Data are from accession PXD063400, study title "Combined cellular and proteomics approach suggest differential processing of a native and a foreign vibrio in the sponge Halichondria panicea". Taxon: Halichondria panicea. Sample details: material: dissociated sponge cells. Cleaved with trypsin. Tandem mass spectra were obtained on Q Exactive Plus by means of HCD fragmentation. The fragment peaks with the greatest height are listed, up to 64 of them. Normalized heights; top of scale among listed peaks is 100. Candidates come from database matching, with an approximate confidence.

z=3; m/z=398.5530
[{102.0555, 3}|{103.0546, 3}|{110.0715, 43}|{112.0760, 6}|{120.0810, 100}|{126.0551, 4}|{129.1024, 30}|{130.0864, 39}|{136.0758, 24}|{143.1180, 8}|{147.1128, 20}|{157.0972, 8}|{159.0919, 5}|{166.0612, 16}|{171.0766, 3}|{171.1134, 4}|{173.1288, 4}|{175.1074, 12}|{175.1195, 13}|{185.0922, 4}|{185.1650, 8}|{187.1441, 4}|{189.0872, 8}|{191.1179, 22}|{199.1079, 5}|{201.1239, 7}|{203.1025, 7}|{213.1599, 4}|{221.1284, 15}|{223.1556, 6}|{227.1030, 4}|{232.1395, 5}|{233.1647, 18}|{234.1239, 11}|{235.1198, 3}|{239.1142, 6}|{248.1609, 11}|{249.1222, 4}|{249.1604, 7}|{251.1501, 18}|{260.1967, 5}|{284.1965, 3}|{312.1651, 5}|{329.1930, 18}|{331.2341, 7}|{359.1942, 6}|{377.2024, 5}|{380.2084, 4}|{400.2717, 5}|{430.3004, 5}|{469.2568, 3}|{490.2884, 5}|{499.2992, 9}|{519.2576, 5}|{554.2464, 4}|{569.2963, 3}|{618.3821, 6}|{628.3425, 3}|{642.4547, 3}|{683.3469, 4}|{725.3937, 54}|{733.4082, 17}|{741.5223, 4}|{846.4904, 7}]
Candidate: AFIHPEGLPGR
Probability correct: 0.99
Modifications: none
Chemical formula: C55H84N16O14
Theoretical neutral mass: 1192.6353 Da
Intensity explained: 39%
Backbone bonds with an ion: 6 of 10
Protein match: Aminopeptidase NAALADL1 (A0A6C0SLC2)
Location: 710-720
Explained peaks:
120.0810,immonium F
725.3937,y_7
110.0715,immonium H
191.1179,a_2
329.1930,y_3
175.1195,y_1
499.2992,y_5
312.1651,y_3-NH3
232.1395,y_2
628.3425,y_6
469.2568,b_4
102.0555,immonium E